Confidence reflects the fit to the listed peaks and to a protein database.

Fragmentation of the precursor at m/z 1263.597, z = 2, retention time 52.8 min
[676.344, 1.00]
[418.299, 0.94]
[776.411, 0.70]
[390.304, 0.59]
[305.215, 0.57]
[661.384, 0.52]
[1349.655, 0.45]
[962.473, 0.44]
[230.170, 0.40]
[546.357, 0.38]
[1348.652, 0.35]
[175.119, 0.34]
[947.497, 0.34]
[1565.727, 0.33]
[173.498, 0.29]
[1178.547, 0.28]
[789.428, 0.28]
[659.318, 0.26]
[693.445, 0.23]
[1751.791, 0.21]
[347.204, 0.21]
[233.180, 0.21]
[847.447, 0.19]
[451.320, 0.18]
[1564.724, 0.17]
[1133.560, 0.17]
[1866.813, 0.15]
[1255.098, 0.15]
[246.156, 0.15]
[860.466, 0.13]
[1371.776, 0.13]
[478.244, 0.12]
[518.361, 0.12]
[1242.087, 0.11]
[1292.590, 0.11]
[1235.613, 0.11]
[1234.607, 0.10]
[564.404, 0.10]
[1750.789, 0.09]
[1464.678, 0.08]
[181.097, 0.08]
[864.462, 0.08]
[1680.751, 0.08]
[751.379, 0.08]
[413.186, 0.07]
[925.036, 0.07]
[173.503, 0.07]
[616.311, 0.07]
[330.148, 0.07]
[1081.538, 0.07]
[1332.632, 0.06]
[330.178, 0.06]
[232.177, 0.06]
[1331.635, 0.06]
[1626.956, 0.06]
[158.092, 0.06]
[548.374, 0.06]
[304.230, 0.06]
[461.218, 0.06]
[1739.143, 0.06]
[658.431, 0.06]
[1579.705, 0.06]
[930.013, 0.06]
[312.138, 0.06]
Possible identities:
1) (tmtpro)-LQDDADTDNTGESALPTMTAR, probability 99%
Mods: a TMTpro tag on the N-terminus | Theoretical neutral mass: 2525.1876 Da | Backbone bonds with an ion: 17 of 20 | Species: Rattus norvegicus | Observed mass: 2525.179 Da | Order not fixed by the main ion series: T7-D8, G11-E12, P16-T17
Matched peaks:
676.344 y6
418.299 b1
776.411 b4
390.304 a1
305.215 tag ion
661.384 b3
1349.655 y13 iso1
962.473 b6
546.357 b2
1348.652 y13
175.119 y1
947.497 y9
1178.547 b8
789.428 y7
659.318 y6-NH3
347.204 y3
847.447 b5
1564.724 y15
1133.560 y11
1255.098 precursor-NH3(2+)
246.156 y2
860.466 y8
478.244 y4
518.361 a2
1292.590 b9
1235.613 y12 iso1
1234.607 y12
1750.789 y17
330.148 int(PTM)
1332.632 y13-NH3 iso1
330.178 y3-NH3
1331.635 y13-NH3
158.092 y1-NH3
461.218 y4-NH3
1579.705 b12
312.138 int(PTM-H2O)

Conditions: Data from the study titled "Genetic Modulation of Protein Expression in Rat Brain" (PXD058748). The sample was obtained from Rattus norvegicus. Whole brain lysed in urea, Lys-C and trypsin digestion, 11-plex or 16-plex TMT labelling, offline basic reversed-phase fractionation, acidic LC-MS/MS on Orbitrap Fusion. Cleaved with trypsin. Instrument used: Orbitrap Fusion. Fragmentation used: HCD.